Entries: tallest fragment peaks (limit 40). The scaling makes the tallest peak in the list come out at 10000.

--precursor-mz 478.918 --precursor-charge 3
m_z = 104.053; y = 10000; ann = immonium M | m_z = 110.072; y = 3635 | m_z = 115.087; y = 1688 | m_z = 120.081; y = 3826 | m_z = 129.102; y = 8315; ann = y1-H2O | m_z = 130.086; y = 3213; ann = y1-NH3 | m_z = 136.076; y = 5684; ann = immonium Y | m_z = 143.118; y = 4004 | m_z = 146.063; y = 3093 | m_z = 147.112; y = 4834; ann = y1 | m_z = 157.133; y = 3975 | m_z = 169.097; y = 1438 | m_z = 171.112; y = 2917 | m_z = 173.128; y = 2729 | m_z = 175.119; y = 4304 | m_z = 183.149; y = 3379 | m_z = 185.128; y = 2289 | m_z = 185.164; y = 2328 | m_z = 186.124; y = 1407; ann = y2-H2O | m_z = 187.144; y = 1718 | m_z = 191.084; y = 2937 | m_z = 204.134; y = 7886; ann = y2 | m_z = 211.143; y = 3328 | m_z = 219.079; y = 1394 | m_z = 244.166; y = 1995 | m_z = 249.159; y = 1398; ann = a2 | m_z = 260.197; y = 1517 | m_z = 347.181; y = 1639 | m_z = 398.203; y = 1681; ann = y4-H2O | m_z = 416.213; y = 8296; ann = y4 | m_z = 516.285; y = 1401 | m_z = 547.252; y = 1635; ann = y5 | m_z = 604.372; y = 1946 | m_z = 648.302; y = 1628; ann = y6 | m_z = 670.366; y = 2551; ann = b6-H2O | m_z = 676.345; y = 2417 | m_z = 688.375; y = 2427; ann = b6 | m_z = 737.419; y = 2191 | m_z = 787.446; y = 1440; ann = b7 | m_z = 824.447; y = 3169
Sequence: IYRPGTVTMPDGK (very high, 99%)
PTMs: none | Calculated monoisotopic mass: 1433.7337 Da | Bonds covered: 6 of 12 | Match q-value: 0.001 | Protein: Cytochrome-b5 reductase (PCOR1329_LOCUS68034, A0ABN9WN12) | Protein positions: 25-37 | Observed mass: 1433.732 Da | Residues whose order the peaks leave open: I1-T6, P10-D11

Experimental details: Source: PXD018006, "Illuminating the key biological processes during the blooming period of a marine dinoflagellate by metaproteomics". Species of origin: Prorocentrum donghaiense. Recorded for this sample: material: cells (field phytoplankton); setting: coastal sea, dinoflagellate bloom area; extract: tryptic peptides, high-pH reversed-phase fraction. The protease used was trypsin. Peptides were fragmented with HCD and the spectra were recorded on Q Exactive HF.